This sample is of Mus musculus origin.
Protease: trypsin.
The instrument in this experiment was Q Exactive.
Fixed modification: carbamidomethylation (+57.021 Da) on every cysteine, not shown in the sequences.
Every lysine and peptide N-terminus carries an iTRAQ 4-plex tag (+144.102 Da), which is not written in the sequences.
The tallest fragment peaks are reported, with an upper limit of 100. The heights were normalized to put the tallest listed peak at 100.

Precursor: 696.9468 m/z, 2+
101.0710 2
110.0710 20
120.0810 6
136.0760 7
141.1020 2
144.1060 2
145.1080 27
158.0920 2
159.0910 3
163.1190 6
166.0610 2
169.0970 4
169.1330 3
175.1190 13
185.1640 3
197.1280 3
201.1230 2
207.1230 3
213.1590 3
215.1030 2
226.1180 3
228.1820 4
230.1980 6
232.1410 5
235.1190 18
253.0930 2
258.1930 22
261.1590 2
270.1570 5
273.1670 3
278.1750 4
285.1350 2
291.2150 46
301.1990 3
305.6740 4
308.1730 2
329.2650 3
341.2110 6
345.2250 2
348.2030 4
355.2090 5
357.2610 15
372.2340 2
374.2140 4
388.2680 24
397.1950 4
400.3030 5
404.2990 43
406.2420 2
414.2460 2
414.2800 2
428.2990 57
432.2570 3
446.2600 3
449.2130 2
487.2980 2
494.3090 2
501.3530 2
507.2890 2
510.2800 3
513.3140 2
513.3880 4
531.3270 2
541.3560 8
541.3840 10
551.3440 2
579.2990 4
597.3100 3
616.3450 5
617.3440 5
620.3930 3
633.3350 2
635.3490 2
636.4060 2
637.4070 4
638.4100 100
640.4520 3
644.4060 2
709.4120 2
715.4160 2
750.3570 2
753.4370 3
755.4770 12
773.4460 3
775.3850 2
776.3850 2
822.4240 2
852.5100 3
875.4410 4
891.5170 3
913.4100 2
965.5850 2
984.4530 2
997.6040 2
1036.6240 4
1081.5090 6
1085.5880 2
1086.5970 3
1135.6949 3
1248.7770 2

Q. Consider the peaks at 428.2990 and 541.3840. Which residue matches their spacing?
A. The gap is 113.0850, which matches leucine or isoleucine (L/I), residue mass 113.0841.

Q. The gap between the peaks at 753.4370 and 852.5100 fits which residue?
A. The peaks are 99.0730 apart, matching valine (V) with residue mass 99.0684.

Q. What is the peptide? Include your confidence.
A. LVAIVDPHIK (very high)

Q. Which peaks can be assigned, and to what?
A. 291.2150 is y1; 404.2990 is y2; 541.3560 is y3; 638.4100 is y4; 753.4370 is y5; 852.5100 is y6; 965.5850 is y7; 1036.6240 is y8; 1135.6949 is y9; 258.1930 is b1; 357.2610 is b2; 428.2990 is b3; 541.3840 is b4; 640.4520 is b5; 755.4770 is b6; 230.1980 is a1; 329.2650 is a2; 400.3030 is a3; 513.3880 is a4; 185.1640 is internal-IV-CO; 207.1230 is internal-PH-CO; 213.1590 is internal-IV; 215.1030 is internal-VD; 235.1190 is internal-PH; 348.2030 is internal-PHI; 449.2130 is internal-VDPH; 110.0710 is immonium H; 145.1080 is cleaved tag

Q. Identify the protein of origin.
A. Neutral alpha-glucosidase AB (Ganab, Q8BHN3), residues 463 to 472.